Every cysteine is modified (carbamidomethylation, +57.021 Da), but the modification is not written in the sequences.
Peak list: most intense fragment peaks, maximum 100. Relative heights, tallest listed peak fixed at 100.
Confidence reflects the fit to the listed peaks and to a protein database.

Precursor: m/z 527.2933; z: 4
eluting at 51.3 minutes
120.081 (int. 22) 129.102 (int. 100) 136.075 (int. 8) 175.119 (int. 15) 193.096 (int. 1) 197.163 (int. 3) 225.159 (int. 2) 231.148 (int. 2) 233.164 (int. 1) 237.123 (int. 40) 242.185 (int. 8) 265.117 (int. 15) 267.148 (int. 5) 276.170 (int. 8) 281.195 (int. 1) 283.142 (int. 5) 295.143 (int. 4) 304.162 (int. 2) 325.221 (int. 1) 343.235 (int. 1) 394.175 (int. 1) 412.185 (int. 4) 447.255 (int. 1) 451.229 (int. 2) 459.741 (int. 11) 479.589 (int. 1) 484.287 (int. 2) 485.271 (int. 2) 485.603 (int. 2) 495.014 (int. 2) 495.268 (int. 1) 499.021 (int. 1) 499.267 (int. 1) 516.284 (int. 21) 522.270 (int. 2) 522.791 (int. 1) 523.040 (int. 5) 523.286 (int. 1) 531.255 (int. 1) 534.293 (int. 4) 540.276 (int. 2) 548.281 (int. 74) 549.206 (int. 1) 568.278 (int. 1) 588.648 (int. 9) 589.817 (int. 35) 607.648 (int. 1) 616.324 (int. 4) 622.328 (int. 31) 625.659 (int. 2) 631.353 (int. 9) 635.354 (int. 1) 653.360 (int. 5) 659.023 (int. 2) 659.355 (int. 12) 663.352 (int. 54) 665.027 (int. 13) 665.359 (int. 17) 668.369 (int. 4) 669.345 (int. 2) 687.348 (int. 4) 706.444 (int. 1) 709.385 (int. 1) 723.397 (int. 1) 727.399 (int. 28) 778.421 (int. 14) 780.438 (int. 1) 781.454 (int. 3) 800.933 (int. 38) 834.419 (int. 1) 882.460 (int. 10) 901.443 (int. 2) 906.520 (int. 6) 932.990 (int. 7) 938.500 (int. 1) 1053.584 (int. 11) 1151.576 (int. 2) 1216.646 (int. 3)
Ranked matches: {"LKTYFKFFIVRDPFER": "confident, 99%"}
PTMs: none
Formula: C104H152N24O23
Theoretical neutral mass: 2105.1462 Da
Precursor error: -1.0 ppm
Share of listed intensity explained: 73%
Backbone bonds with an ion: 13 of 15
From protein: Carbohydrate sulfotransferase 10 (CHST10, O43529)
Annotation: 548.281 = y4, 663.352 = y10^2, 237.123 = internal-TY-28, 800.933 = y12^2, 589.817 = y9^2, 622.328 = y14^3, 727.399 = y11^2, 120.081 = F immonium, 516.284 = y8^2, 665.359 = y15^3 iso1, 175.119 = y1, 265.117 = internal-TY, 665.027 = y15^3, 459.741 = y7^2, 1053.584 = precursor^2, 882.460 = y13^2, 588.648 = y13^3, 276.170 = internal-FK, 136.075 = Y immonium, 242.185 = b2, 932.990 = y14^2, 267.148 = internal-FF-28, 523.040 = precursor-17^4, 653.360 = b5, 295.143 = internal-FF, 534.293 = y12^3, 412.185 = internal-TYF, 781.454 = b6, 485.603 = y11^3 iso1, 901.443 = y7-17, 304.162 = y2, 451.229 = y3, 485.271 = y11^3, 225.159 = b2-17, 484.287 = internal-IVRD, 540.276 = internal-KTYF, 531.255 = y4-17, 635.354 = b5-18, 522.791 = precursor-18^4, 394.175 = internal-TYF-18, 325.221 = b3-18, 499.021 = y15^4, 343.235 = b3, 499.267 = y15^4 iso1

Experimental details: The sample is from Homo sapiens. Digestion of the proteins employed trypsin. Fragmentation method: HCD.